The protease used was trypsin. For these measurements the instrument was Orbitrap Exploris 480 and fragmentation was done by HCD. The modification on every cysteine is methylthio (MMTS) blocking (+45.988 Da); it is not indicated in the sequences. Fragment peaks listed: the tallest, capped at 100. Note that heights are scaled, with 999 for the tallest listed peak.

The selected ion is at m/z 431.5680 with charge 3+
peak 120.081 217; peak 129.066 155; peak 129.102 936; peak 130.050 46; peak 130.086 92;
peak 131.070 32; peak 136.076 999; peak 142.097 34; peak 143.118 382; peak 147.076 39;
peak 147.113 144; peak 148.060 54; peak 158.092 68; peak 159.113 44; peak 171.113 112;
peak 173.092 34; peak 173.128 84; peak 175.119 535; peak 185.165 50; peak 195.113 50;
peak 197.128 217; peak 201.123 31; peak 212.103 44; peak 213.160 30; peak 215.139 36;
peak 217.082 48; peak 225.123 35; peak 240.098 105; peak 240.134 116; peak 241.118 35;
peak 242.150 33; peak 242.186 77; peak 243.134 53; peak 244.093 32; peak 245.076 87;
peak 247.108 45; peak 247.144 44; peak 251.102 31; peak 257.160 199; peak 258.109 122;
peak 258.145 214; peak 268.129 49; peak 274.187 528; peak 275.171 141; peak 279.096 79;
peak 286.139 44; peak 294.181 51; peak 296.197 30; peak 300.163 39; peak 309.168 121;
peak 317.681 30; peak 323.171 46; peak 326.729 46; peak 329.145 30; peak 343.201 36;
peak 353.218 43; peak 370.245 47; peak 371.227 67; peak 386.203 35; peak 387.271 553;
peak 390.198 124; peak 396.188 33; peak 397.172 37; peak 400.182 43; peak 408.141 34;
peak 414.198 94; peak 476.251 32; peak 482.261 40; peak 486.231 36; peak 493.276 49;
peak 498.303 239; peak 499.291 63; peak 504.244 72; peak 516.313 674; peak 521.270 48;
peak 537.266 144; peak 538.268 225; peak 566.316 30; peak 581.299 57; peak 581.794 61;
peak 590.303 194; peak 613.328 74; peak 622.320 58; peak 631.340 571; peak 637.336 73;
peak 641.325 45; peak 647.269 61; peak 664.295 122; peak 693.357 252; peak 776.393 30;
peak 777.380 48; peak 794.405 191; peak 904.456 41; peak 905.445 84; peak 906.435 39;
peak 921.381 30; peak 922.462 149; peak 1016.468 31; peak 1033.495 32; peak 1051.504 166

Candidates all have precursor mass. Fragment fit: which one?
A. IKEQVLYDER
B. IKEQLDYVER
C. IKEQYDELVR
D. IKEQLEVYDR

Option C, IKEQYDELVR. A count of matched b and y ions gives 8 for A, 8 for B, 13 for C and 8 for D.

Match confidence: fairly high, 90%
Labelled peaks: {"136.076": "Imm-Y", "516.313": "y4", "631.340": "y5", "387.271": "y3", "175.119": "y1", "274.187": "y2", "498.303": "y4-H2O", "258.145": "KE internal", "257.160": "y2-NH3", "590.303": "y9 2+", "794.405": "y6", "1051.504": "y8", "922.462": "y7", "258.109": "EQ internal", "240.134": "KE-H2O internal", "240.098": "EQ-H2O internal", "245.076": "DE internal", "279.096": "YD internal", "242.186": "b2", "613.328": "y5-H2O", "158.092": "y1-NH3", "371.227": "b3", "499.291": "b4", "581.794": "y9-NH3 2+", "581.299": "y9-H2O 2+", "243.134": "EL internal", "185.165": "LV-CO internal", "777.380": "b6", "217.082": "DE-CO internal", "370.245": "y3-NH3", "353.218": "b3-H2O", "904.456": "y7-H2O", "482.261": "b4-NH3", "215.139": "EL-CO internal", "386.203": "KEQ internal", "225.123": "EL-H2O internal", "408.141": "YDE internal", "1033.495": "y8-H2O", "251.102": "YD-CO internal", "213.160": "LV internal", "776.393": "y6-H2O"}